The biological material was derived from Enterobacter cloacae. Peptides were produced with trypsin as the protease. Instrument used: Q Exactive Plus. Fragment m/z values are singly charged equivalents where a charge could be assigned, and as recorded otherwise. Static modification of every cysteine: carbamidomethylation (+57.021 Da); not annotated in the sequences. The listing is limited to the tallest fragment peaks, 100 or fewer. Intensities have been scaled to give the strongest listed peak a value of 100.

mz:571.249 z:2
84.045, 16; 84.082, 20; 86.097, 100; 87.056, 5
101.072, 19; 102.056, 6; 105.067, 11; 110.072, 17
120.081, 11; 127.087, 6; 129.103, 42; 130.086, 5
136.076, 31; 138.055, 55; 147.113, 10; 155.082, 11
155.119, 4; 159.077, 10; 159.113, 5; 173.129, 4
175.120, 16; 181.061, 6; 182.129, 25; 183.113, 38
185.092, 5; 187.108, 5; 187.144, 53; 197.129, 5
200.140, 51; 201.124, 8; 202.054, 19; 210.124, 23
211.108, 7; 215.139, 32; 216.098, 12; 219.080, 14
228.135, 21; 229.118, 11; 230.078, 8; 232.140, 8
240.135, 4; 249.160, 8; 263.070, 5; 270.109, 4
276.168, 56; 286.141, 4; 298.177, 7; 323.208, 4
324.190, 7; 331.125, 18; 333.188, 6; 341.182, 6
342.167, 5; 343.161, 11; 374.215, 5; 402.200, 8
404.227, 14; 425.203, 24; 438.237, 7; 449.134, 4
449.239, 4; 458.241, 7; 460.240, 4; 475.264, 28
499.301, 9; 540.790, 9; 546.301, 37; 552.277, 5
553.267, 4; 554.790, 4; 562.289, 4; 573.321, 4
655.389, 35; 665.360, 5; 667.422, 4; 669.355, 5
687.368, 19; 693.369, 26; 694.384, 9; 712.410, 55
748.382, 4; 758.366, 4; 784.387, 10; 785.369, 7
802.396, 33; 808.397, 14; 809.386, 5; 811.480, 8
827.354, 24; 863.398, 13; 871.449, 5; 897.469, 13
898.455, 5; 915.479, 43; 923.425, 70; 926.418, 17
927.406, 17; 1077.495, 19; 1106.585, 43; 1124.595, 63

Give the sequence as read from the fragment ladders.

Precursor record: m/z 571.249 | charge 2+ | neutral mass 1140.483 Da.

y ions read from the C-terminal end; the starting point is water plus a proton (19.018):
y1 175.120: +156.102 = R
y2 232.140: +57.020 = G
y3 333.188: +101.048 = T
y4 404.227: +71.039 = A
y5 475.264: +71.037 = A
y6 546.301: +71.037 = A
y7 693.369: +147.068 = F
y8 808.397: +115.028 = D
y9 923.425: +115.028 = D
Subtract the last y ion from the whole peptide (MH+): 218.07 = tentatively A + M(+15.99), or M + S, order unknown

The b ladder begins at 1.007 (a proton) and is read from the N-terminus:
b2 219.080: +218.073 = tentatively A + M(+15.99), or M + S, order unknown
b4 449.134: +230.054 = maybe D + D

Combined: [gap 218.073]DDFAAATGR. These steps give only the mass of each gap.

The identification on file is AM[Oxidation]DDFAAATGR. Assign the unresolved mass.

218.073: AM[Oxidation], 218.073 by calculation
Calculated mass 1140.487 Da; observed 1140.483 Da.

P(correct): 0.99
Fragment matches: {"immonium F": 120.081, "b2-CH4SO": 155.082, "y1": 175.120, "b2": 219.080, "y2": 232.140, "b3-CH4SO": 270.109, "y3": 333.188, "y4": 404.227, "b4": 449.134, "y5-NH3": 458.241, "y5": 475.264, "y6": 546.301, "y7": 693.369, "y8": 808.397, "y9": 923.425}